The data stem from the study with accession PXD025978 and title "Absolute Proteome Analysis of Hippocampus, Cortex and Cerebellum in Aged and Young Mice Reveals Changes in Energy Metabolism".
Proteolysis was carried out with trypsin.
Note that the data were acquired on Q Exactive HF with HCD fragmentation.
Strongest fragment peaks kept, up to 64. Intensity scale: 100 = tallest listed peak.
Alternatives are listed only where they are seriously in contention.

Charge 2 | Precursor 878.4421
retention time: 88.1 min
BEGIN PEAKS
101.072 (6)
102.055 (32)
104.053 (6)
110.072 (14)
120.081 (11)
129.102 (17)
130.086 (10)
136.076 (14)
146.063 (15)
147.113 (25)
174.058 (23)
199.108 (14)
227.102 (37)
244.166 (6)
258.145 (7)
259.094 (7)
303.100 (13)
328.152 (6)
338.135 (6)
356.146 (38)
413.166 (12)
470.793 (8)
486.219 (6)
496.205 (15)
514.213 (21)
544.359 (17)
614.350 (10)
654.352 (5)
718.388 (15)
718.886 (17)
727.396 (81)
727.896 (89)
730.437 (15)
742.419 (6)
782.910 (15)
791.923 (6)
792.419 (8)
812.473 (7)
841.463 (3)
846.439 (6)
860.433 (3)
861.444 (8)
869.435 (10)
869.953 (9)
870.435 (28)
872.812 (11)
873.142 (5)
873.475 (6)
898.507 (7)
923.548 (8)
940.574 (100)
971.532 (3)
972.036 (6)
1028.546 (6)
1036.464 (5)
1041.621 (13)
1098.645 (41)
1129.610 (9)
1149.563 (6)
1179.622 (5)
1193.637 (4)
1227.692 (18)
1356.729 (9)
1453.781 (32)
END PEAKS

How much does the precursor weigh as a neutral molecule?
First m/z − 1.00728, then × 2: 1754.870 Da.

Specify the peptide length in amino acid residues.
Length: 14 residues.

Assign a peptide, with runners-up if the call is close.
{"(+42.01)-MEPEEGTPLWRLQK": 0.99}

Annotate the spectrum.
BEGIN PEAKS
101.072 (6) Q immonium
102.055 (32) E immonium
104.053 (6) M immonium
110.072 (14) ?
120.081 (11) ?
129.102 (17) y1-18
130.086 (10) y1-17
136.076 (14) ?
146.063 (15) a1
147.113 (25) y1
174.058 (23) b1
199.108 (14) int(TP)
227.102 (37) int(EP)
244.166 (6) ?
258.145 (7) y2-17
259.094 (7) int(EE)
303.100 (13) b2
328.152 (6) ?
338.135 (6) int(EPE-18)
356.146 (38) int(EPE)
413.166 (12) int(PEEG)
470.793 (8) y7^2
486.219 (6) ?
496.205 (15) ?
514.213 (21) int(PEEGT)
544.359 (17) y4
614.350 (10) y10^2
654.352 (5) ?
718.388 (15) y12-18^2
718.886 (17) y12-17^2
727.396 (81) y12^2
727.896 (89) y12^2 iso1
730.437 (15) y5
742.419 (6) ?
782.910 (15) y13-18^2
791.923 (6) y13^2
792.419 (8) y13^2 iso1
812.473 (7) ?
841.463 (3) ?
846.439 (6) ?
860.433 (3) ?
861.444 (8) ?
869.435 (10) p-18^2
869.953 (9) ?
870.435 (28) ?
872.812 (11) ?
873.142 (5) ?
873.475 (6) ?
898.507 (7) ?
923.548 (8) y7-17
940.574 (100) y7
971.532 (3) ?
972.036 (6) ?
1028.546 (6) ?
1036.464 (5) ?
1041.621 (13) y8
1098.645 (41) y9
1129.610 (9) ?
1149.563 (6) ?
1179.622 (5) ?
1193.637 (4) ?
1227.692 (18) y10
1356.729 (9) y11
1453.781 (32) y12
END PEAKS

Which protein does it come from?
COMM domain-containing protein 8 (Commd8, Q9CZG3), residues 1 to 14.